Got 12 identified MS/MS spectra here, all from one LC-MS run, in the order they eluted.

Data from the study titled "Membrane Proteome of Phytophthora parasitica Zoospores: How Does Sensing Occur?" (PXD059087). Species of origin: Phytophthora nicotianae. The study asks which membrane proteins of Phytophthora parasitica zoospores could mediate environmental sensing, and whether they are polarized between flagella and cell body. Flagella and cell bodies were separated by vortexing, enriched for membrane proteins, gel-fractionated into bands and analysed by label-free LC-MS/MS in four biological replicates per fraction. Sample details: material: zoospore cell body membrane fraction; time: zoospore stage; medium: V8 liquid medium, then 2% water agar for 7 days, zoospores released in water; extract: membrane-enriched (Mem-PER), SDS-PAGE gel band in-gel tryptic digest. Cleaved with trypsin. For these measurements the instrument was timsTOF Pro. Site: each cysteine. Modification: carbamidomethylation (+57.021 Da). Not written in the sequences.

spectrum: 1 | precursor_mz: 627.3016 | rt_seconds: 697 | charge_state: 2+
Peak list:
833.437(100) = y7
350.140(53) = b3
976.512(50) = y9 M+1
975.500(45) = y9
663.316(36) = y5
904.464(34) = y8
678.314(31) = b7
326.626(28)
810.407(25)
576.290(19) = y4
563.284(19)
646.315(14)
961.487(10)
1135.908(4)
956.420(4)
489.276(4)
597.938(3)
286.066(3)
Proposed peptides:
- YDAAGISYTHR (confidence 99%)

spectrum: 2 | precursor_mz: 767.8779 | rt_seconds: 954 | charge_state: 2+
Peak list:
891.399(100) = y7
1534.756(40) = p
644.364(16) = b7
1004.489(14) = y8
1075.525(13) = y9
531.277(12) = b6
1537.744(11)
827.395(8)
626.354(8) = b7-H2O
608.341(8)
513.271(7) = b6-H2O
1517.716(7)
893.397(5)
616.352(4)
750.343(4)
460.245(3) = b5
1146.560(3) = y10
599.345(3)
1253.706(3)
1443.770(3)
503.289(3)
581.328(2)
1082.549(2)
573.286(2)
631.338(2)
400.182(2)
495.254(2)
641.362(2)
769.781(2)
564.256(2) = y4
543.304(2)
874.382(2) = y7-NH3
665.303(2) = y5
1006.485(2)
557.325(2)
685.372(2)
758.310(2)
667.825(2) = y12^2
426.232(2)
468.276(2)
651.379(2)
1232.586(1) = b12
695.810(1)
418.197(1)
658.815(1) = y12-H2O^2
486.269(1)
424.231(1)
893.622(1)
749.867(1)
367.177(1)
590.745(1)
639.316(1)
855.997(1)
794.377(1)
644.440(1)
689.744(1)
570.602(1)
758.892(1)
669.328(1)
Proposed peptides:
- LSTSAALPETNM(+15.99)QR (confidence 99%)

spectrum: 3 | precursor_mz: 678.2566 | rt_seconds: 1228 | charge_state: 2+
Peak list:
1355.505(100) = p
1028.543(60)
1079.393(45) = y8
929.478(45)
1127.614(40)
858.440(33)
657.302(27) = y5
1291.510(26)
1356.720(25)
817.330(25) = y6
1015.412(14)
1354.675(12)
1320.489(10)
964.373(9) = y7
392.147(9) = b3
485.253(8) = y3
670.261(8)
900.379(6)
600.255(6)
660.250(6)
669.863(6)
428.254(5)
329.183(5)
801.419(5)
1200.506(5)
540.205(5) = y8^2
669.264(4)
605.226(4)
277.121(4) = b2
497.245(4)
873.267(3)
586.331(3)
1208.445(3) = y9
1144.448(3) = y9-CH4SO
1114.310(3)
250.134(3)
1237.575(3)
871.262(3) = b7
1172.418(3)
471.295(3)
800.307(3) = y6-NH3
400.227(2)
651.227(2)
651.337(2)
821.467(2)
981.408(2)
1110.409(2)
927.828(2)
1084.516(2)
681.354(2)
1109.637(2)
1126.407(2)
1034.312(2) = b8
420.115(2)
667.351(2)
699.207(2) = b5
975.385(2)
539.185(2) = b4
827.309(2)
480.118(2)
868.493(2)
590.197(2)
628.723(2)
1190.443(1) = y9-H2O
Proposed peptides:
- FEDM(+15.99)CGDYFR (confidence 99%)
Likely interfering peptide: TQVVAGTNYYIK, 2+, precursor 678.86. Ions: 329.183 -> b3 | 428.254 -> b4 | 801.419 -> y6 | 858.440 -> y7 | 929.478 -> y8 | 1028.543 -> y9 | 1127.614 -> y10

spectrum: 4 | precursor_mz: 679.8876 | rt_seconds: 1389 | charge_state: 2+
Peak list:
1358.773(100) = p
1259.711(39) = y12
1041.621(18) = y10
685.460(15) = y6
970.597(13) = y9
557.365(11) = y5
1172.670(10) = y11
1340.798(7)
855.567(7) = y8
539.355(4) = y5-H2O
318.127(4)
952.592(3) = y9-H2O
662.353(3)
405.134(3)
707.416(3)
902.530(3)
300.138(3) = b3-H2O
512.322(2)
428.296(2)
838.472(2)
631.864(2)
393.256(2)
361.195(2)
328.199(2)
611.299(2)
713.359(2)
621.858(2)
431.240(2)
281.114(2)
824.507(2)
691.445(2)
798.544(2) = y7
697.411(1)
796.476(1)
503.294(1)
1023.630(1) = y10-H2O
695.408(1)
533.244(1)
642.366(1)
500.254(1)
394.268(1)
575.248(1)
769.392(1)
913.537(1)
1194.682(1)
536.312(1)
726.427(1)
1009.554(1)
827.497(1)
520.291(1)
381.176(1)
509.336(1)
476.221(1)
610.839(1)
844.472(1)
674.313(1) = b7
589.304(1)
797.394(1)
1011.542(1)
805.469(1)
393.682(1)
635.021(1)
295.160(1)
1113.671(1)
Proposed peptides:
- VSMADGIKPLTVK (confidence 99%)

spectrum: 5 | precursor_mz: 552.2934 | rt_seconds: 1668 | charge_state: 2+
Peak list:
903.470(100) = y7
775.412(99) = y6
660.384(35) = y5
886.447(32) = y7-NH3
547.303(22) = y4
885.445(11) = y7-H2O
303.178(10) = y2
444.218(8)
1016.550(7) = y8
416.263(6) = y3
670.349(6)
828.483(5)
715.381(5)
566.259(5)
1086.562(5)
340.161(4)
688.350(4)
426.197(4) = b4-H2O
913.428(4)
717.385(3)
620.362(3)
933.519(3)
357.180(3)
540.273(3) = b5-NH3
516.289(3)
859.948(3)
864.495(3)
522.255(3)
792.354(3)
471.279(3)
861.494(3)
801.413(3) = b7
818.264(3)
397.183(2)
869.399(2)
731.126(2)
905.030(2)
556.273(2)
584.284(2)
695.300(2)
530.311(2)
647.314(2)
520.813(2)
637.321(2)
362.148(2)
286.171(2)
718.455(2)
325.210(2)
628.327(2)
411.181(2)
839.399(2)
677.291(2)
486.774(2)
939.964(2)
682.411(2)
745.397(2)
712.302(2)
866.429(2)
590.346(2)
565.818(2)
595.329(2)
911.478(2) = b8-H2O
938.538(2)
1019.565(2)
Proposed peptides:
- SLQDLMIQR (confidence 99%)

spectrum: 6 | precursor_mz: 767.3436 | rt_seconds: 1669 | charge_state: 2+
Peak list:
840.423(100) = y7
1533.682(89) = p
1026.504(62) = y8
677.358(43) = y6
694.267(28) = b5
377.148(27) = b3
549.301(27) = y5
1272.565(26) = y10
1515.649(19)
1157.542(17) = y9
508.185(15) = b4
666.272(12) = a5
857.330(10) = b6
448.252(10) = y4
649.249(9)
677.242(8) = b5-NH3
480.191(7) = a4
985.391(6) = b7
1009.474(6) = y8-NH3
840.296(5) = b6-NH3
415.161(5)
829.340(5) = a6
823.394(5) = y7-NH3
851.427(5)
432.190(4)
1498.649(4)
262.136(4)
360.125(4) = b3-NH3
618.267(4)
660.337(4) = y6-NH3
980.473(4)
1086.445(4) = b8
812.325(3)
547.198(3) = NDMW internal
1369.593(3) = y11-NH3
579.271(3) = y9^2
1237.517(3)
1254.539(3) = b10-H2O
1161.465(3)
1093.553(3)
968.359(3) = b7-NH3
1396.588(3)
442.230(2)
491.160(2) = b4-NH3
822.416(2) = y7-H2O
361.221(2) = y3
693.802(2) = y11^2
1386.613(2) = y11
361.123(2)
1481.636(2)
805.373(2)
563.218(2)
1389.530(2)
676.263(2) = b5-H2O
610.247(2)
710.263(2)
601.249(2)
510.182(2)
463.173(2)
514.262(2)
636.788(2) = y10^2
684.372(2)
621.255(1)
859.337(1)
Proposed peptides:
- FNDMWYQTSVSR (confidence 99%)

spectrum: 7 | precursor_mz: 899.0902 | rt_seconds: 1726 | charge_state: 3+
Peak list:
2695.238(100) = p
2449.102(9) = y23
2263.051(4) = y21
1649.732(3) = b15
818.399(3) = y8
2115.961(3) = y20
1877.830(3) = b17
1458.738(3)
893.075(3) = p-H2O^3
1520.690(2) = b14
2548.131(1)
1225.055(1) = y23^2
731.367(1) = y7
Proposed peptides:
- FVGEFSDDKPDPSVEDLSNDNAGIK (confidence 90%)

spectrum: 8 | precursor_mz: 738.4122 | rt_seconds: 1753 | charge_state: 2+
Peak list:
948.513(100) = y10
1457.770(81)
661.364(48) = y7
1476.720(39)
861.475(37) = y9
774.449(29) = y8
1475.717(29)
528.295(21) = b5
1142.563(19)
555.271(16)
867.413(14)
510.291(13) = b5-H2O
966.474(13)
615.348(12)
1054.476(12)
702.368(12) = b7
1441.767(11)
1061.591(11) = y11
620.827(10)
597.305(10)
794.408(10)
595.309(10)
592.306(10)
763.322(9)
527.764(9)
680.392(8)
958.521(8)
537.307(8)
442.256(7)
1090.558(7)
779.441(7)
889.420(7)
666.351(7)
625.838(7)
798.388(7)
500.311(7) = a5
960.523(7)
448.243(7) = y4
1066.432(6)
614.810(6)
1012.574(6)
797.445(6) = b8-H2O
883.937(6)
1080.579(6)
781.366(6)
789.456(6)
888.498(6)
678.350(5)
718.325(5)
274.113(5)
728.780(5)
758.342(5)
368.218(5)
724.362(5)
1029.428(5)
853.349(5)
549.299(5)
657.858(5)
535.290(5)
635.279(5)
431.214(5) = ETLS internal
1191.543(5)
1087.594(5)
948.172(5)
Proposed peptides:
- ALETLSSIGGVSVSR (confidence 90%)

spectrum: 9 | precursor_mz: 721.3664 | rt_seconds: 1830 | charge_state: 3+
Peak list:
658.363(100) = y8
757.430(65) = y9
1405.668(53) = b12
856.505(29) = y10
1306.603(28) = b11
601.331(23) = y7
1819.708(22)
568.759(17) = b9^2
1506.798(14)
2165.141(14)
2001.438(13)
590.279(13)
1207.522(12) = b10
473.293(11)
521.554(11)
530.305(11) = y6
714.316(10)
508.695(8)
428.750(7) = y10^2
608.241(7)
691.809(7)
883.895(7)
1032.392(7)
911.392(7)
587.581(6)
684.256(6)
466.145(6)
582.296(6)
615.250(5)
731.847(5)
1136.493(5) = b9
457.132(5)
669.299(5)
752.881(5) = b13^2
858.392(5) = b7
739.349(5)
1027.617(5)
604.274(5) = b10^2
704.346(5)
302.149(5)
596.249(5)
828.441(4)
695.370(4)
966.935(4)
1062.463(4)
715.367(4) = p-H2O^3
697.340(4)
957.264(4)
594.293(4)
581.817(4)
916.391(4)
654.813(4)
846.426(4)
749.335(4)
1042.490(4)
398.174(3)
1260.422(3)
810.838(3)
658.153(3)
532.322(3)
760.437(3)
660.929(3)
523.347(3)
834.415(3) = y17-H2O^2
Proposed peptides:
- YTIVDHEYDAVVVGAGGAGLR (confidence 90%)

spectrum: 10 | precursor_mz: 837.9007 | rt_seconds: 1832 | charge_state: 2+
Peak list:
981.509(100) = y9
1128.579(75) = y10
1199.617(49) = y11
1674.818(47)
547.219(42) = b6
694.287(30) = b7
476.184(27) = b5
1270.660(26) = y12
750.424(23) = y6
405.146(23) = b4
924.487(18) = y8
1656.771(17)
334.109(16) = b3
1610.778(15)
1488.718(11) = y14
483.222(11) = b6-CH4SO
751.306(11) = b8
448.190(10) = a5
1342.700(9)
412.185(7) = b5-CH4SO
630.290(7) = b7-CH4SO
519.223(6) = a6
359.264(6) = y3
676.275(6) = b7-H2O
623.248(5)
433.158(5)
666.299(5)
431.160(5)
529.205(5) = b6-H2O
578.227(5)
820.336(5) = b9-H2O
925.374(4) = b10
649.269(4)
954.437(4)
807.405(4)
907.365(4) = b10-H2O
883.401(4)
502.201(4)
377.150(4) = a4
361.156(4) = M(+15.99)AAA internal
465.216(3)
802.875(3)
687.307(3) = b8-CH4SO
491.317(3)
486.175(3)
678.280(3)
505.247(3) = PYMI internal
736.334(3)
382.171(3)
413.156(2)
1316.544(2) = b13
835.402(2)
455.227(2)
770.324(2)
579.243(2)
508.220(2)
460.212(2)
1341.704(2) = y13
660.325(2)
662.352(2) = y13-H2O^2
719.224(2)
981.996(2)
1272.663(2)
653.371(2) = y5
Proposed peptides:
- ADM(+15.99)AAAFGSSPYMIVK (confidence 99%)

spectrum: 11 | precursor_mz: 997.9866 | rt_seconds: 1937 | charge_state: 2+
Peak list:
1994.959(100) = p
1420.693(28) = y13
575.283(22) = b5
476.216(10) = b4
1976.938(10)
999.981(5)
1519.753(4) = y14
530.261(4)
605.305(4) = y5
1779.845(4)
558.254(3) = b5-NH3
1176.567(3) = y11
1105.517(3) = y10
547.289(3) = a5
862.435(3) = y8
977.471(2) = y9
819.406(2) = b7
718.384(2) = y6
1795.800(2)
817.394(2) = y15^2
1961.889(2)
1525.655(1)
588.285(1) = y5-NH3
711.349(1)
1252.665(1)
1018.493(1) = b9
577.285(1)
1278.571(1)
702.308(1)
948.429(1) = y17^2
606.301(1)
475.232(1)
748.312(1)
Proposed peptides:
- VDFNVPFAQDGSISNTQR (confidence 99%)

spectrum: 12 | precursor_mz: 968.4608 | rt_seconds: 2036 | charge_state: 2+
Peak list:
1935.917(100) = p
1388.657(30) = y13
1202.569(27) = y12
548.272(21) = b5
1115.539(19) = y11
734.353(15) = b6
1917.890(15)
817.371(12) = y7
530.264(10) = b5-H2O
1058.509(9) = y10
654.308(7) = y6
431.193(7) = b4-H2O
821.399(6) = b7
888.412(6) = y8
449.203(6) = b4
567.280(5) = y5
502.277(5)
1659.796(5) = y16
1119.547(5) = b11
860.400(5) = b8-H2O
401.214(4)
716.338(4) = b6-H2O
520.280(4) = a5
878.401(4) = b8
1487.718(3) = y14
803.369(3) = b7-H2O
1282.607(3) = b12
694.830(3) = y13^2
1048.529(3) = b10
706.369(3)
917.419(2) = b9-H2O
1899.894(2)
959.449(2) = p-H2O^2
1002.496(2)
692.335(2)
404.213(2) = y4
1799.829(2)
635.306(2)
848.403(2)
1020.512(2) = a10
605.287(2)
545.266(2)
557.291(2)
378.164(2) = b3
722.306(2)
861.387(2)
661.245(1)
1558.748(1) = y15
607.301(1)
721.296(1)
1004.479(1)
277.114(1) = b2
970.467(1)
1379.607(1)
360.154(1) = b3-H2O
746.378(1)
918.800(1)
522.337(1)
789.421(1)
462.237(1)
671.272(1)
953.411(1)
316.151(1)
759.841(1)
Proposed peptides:
- EFTAVWSGGLAYSYGEAK (confidence 99%)